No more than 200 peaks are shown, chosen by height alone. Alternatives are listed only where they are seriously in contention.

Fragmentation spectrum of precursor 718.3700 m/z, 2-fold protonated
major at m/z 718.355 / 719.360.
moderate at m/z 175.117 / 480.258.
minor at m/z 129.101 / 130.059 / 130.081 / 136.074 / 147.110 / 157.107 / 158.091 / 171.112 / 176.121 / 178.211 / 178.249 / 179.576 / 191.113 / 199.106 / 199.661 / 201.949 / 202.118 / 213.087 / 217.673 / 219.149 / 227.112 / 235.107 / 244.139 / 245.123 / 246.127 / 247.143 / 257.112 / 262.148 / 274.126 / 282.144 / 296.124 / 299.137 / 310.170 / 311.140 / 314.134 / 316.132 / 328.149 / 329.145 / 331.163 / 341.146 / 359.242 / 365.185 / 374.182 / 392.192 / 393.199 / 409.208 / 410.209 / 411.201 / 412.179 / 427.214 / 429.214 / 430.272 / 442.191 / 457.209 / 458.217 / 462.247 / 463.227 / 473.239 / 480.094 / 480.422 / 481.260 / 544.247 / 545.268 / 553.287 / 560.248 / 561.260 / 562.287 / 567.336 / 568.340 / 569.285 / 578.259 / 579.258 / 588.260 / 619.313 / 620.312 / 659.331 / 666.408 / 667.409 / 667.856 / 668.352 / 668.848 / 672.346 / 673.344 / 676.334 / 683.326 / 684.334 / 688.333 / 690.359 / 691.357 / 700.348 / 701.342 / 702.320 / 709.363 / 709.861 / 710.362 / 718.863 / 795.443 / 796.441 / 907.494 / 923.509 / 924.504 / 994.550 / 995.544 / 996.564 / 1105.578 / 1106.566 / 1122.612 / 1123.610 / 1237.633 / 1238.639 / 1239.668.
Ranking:
  TPDQAQEVHAALR (prob. 0.99)
Modifications: none; Formula: C60H98N20O21; Theoretical neutral mass: 1434.7215 Da; Precursor mass error: +2.7 ppm; Matched intensity: 11%; Bonds covered: 11 of 12; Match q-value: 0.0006; From protein: Uncharacterized protein (I4F81_007602, A0ACC3C4H2); Neutral mass: 1434.725 Da; Residues the ladder does not order: A11-L12
Peak identities: 175.117 = y1, 994.550 = y9, 923.509 = y8, 158.091 = y1-17, 795.443 = y7, 567.336 = y5, 924.504 = y8 M+1, 1237.633 = y11, 666.408 = y6, 709.861 = precursor-17^2, 1238.639 = y11 M+1, 430.272 = y4, 341.146 = int PDQ, 667.856 = y12^2, 1122.612 = y10, 796.441 = y7 M+1, 171.112 = a2, 568.340 = y5 M+1, 1123.610 = y10 M+1, 553.287 = y10-17^2, 710.362 = precursor-17^2 M+1, 359.242 = y3, 1105.578 = y10-17, 709.363 = precursor-18^2, 442.191 = b4, 412.179 = int PDQA, 296.124 = b3-18, 619.313 = y11^2, 667.409 = y6 M+1, 176.121 = y1 M+1, 659.331 = y12-17^2, 199.106 = b2, 314.134 = b3, 157.107 = y1-18, 329.145 = int AQE

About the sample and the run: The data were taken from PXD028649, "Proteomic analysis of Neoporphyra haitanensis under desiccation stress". In terms of species, the sample is from Pyropia haitanensis. Sample conditions: material: thalli; treatment: desiccation to 5% relative water content. Proteolytic enzyme: trypsin. Fragment spectra were generated by HCD and measured on Orbitrap Fusion Lumos.